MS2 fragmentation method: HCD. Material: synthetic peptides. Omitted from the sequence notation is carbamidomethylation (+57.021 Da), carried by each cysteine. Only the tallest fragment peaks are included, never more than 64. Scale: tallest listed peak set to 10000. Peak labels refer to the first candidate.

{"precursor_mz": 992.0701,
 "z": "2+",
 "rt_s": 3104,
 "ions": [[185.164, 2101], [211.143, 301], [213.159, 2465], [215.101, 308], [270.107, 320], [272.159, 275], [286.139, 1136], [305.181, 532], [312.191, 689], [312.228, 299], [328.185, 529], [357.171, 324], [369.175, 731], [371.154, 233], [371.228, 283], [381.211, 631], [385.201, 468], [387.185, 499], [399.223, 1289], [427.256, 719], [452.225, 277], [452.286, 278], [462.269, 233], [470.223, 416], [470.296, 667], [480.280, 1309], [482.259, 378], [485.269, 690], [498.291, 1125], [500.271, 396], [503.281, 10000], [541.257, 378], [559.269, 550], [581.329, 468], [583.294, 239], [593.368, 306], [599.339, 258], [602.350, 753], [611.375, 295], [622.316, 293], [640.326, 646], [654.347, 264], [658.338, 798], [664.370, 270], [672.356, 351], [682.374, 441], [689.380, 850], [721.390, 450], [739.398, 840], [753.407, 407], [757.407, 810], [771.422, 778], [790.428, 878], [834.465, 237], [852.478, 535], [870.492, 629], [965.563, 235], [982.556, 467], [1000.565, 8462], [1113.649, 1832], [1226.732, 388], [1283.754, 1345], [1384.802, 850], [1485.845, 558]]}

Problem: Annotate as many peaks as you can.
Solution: 185.16 -> a2, 211.14 -> int. IP, 213.16 -> b2, 215.10 -> int. VD, 272.16 -> int. TGL, 286.14 -> int. VDA, 305.18 -> y3, 312.19 -> int. PLT, 312.23 -> b3, 328.19 -> int. IVD, 387.19 -> int. VDAT, 399.22 -> int. IVDA, 427.26 -> b4, 470.30 -> a5, 480.28 -> b5-H2O, 485.27 -> y5-H2O, 498.29 -> b5, 503.28 -> y5, 581.33 -> b6-H2O, 599.34 -> b6, 602.35 -> y6, 672.36 -> y7-NH3, 682.37 -> b7-H2O, 689.38 -> y7, 739.40 -> b8-H2O, 757.41 -> b8, 790.43 -> y8, 852.48 -> b9-H2O, 870.49 -> b9, 965.56 -> b10-H2O, 982.56 -> y10-H2O, 1000.57 -> y10, 1113.65 -> y11, 1226.73 -> y12, 1283.75 -> y13, 1384.80 -> y14, 1485.85 -> y15

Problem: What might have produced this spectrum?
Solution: VIVDATTGLIPLTSVPTSAK
ID confidence: 99%

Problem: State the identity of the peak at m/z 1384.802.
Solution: m/z 1384.802: y14, the last 14 residues (TGLIPLTSVPTSAK), charge 1+.